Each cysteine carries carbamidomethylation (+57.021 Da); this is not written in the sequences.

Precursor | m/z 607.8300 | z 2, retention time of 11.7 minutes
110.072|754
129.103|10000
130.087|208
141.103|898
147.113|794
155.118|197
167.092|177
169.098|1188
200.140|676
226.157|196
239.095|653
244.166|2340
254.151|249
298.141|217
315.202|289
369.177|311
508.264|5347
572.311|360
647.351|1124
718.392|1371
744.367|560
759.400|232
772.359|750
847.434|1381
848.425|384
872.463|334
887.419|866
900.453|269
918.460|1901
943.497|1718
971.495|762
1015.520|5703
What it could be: no confident match

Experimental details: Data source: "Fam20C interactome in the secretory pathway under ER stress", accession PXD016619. The sample comes from Homo sapiens. Conditions of this sample: strain: HepG2; material: cells; genotype: FLAG-tagged Fam20C overexpression; extract: anti-FLAG immunoprecipitation, in-gel digest. For digestion, trypsin was used. Fragmentation was carried out by HCD, with Q Exactive as the instrument.